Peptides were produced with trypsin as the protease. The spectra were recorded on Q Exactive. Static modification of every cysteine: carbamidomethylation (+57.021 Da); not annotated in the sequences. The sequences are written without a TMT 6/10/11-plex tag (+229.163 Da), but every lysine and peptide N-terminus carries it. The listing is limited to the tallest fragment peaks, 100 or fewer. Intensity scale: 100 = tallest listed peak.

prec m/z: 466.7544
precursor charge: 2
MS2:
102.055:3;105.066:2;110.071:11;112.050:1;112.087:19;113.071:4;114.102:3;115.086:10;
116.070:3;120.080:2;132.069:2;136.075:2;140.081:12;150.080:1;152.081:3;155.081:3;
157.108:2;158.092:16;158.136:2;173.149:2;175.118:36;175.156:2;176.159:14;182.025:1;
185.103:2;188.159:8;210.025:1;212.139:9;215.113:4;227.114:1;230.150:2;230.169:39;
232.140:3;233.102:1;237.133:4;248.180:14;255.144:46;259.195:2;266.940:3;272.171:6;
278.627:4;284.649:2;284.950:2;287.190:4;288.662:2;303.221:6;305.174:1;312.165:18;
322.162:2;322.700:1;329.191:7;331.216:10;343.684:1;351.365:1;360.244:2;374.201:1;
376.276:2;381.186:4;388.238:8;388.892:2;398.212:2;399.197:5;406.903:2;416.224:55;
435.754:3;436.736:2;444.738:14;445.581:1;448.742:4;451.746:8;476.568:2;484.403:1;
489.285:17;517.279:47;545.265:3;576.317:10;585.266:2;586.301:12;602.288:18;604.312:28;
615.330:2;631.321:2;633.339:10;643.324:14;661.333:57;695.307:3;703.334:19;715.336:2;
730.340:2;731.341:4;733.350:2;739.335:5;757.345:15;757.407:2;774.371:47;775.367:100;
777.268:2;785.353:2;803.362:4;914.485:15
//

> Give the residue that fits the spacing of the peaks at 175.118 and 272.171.
They sit 97.053 apart, and that matches proline (P) (residue mass 97.053).

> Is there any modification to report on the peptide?
Nope.

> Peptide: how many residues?
Residue count: 7.

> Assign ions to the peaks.
175.118	y1 +R
272.171	y2 +P
329.191	y3 +G
416.224	y4 +S
545.265	y5 +E
602.288	y6 +G
331.216	b1 +T
388.238	b2 +G
517.279	b3 +E
604.312	b4 +S
661.333	b5 +G
157.108	y1-H2O
158.092	y1-NH3
255.144	y2-NH3
312.165	y3-NH3
398.212	y4-H2O
399.197	y4-NH3
585.266	y6-NH3
586.301	b4-H2O
643.324	b5-H2O
303.221	a1
360.244	a2
489.285	a3
576.317	a4
633.339	a5
155.081	internal GP
102.055	immonium E
112.087	immonium R-NH3
230.169	cleaved tag

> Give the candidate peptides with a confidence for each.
{"TGESGPR": "secure, 99%"}